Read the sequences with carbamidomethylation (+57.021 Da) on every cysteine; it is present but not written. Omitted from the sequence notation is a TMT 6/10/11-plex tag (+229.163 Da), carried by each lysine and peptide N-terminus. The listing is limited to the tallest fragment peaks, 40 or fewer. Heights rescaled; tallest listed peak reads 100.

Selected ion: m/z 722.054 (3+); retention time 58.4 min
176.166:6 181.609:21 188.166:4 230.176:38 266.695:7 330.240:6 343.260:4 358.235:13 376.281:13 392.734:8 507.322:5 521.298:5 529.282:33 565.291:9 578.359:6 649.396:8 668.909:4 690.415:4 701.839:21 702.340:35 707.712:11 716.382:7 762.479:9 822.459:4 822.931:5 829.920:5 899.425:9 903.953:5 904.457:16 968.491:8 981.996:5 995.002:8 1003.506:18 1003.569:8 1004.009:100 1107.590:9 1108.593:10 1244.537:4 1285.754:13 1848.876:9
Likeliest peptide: QYTTVVADTGDIAAMK, carrying a sodium ion in place of a proton (+21.982 Da) at an undetermined site
Estimated confidence: fairly high
Competing matches: none found
From protein: Transaldolase B (talB, P0A871) | Protein's organism: Escherichia coli | Observed mass: 2163.140 Da
Assigned peaks: a1 (330.240); b1 (358.235); y1 (376.281); y2 (507.322); b2 (521.298); y8^2 (529.282); y3 (578.359); y4 (649.396); precursor-NH3^3 (716.382); y5 (762.479); b5 (822.459); y15^2 (903.953); b8 (1107.590); b8 iso1 (1108.593)

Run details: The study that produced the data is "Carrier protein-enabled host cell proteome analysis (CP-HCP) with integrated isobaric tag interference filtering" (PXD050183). The sample material stems from Escherichia coli. Sample details: strain: DH5-alpha; material: cell lysate digest; medium: LB broth. Digested with trypsin. Fragmentation: HCD; instrument: Orbitrap Fusion.